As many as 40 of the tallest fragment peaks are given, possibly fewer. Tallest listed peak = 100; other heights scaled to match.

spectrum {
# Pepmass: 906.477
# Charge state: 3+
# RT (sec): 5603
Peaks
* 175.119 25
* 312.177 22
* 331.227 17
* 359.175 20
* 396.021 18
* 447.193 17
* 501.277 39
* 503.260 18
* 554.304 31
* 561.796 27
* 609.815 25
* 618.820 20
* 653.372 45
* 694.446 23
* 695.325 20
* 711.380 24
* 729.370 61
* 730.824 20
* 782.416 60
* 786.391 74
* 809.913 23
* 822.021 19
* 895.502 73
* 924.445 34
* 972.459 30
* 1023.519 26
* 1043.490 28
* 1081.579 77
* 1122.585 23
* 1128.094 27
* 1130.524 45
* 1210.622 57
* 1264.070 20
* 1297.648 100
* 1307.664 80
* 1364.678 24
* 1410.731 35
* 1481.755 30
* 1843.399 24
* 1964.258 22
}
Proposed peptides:
#1 TSGGLHGVGASVVNALSEWLEVEIHR | 90%
Mods: none; Formula: C119H189N35O38; Calculated monoisotopic mass: 2716.3933 Da; Explained intensity: 59%; Bonds covered: 14 of 25; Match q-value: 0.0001; Neutral mass: 2716.409 Da; Residues whose order the peaks leave open: T1-S11, E23-I24
Matched peaks: 175.119 = y1, 312.177 = y2, 503.260 = b12-18^2, 554.304 = y4, 561.796 = b13^2, 609.815 = b14-18^2, 618.820 = b14^2, 653.372 = y5, 782.416 = y6, 809.913 = b18-18^2, 895.502 = y7, 924.445 = b11, 1023.519 = b12, 1081.579 = y8, 1122.585 = b13, 1210.622 = y9, 1297.648 = y10, 1307.664 = b15, 1410.731 = y11, 1481.755 = y12

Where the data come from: The biological material was derived from Staphylococcus aureus. Sample details: extract: insoluble protein fraction, trypsin digest. Digestion enzyme: trypsin. Instrument of acquisition: Q Exactive.